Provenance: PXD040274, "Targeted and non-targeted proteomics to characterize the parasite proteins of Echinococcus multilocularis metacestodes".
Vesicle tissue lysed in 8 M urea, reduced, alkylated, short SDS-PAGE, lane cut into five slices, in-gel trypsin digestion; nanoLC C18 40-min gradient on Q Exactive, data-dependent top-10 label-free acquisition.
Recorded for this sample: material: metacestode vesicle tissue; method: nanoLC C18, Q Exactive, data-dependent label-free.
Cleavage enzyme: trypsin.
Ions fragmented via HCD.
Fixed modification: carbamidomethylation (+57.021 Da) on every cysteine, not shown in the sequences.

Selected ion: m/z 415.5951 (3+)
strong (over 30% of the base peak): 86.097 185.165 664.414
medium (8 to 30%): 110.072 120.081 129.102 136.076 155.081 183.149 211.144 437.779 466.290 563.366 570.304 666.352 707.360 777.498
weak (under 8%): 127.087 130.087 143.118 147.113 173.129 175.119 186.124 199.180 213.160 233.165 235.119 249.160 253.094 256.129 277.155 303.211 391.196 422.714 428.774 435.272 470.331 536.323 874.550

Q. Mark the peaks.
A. 147.113 (y1 +K) | 303.211 (y2 +R) | 563.366 (y4 +FI) | 664.414 (y5 +T) | 777.498 (y6 +L) | 874.550 (y7 +P) | 437.779 (y7 2+) | 466.290 (y8 2+ +G) | 213.160 (b2 +LV) | 129.102 (y1-H2O) | 130.087 (y1-NH3) | 428.774 (y7-H2O 2+) | 185.165 (a2) | 127.087 (int(GP-CO)) | 155.081 (int(GP)) | 183.149 (int(PL-CO)) | 211.144 (int(PL)) | 256.129 (int(TGP)) | 86.097 (Imm-L/I) | 120.081 (Imm-F)

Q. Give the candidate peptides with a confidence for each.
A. {"LVTGPLTFIRK": "99%"}

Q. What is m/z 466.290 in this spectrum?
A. That peak, m/z 466.290, is y8 2+: the last 8 residues (GPLTFIRK), charge 2+.

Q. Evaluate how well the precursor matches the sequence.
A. Calculated m/z 415.5957 implies an error of -1.4 ppm.